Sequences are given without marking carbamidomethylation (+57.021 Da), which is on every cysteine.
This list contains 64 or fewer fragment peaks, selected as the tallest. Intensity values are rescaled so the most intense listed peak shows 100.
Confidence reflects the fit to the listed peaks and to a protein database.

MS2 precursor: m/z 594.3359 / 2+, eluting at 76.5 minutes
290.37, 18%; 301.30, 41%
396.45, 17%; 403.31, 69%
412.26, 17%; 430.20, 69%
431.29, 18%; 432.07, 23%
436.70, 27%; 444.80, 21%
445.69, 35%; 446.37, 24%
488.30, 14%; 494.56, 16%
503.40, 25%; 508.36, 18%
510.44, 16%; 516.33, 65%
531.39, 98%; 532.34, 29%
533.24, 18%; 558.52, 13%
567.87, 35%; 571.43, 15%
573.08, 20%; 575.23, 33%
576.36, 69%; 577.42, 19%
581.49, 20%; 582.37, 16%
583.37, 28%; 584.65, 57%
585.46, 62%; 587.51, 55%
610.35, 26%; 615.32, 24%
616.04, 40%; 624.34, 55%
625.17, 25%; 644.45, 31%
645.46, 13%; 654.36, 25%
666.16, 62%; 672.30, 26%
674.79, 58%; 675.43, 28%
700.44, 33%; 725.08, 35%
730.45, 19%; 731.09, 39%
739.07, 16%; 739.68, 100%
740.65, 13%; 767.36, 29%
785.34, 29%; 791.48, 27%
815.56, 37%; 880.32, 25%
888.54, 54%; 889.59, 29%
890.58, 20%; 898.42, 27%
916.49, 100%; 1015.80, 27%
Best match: ATVTDIAIIDR
Probability: 0.99
Formula: C51H90N14O18
Theoretical neutral mass: 1186.6558 Da
Mass error: +1.3 ppm
Share of listed intensity explained: 26%
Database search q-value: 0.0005
Source protein: 26S proteasome regulatory subunit RPN14 (RPN14, P53196)
Precursor neutral mass: 1186.657 Da
Order not shown by the fragments: A1-T2, I9-R11
Assigned peaks: 403.31 (y3) | 488.30 (b5) | 508.36 (y9^2+) | 516.33 (y4) | 583.37 (b6-H2O) | 585.46 (prec-H2O^2+) | 587.51 (y5) | 654.36 (b7-H2O) | 672.30 (b7) | 700.44 (y6) | 785.34 (b8) | 815.56 (y7) | 916.49 (y8)

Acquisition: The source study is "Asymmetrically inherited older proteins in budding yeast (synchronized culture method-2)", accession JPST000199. The sample comes from Saccharomyces cerevisiae. Sample details: run type: fraction series; material: mother cells; time: one synchronized cell cycle from virgin G1 cells; fraction: 3. Enzyme used for proteolysis: trypsin. Instrument for these spectra: LTQ Orbitrap. Low-resolution MS/MS; allow 0.5 m/z on fragment masses.